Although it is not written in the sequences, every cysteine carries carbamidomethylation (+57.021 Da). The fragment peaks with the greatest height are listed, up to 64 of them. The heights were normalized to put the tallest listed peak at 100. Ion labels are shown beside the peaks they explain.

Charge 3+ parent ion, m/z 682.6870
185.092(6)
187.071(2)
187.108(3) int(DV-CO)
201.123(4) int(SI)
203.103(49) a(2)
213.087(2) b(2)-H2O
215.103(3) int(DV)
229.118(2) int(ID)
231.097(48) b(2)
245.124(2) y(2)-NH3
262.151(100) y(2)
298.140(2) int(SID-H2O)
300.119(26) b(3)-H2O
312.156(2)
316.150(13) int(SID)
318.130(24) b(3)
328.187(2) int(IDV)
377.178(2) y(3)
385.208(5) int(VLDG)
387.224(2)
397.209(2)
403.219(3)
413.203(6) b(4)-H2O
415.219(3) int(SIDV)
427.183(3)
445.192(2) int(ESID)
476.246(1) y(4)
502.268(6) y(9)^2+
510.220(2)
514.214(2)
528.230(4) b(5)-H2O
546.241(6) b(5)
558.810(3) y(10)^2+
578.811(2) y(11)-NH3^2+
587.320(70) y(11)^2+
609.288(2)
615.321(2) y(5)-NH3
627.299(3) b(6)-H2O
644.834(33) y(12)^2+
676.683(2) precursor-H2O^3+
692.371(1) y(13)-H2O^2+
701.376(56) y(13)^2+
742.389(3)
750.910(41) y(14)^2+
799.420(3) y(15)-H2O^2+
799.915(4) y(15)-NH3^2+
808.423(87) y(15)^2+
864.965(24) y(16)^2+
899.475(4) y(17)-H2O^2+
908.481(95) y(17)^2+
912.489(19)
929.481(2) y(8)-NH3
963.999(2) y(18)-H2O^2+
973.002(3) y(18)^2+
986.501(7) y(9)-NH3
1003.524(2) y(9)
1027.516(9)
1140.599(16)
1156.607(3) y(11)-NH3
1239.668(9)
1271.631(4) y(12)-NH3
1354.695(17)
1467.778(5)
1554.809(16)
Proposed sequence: TESIDVLDGLGSNIRVDSR
P(correct): 99%
Mods: none
Formula: C84H144N26O33
Precursor error: +0.1 ppm
Explained intensity: 87%
Backbone bonds with an ion: 13 of 18
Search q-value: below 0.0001
Protein: NADH-ubiquinone oxidoreductase 78 kDa subunit, mitochondrial (CTHT_0005960, G0RYA1)
Location: 260-278
Taxon: Chaetomium thermophilum
Observed mass: 2045.039 Da
Order not shown by the fragments: G11-R15, S18-R19

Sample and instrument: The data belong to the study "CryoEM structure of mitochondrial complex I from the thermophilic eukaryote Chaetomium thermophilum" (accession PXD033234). Sample organism: Thermochaetoides thermophila. Conditions of this sample: material: purified mitochondrial complex I. Digest: trypsin. For these measurements the instrument was Orbitrap Fusion Lumos and fragmentation was done by HCD.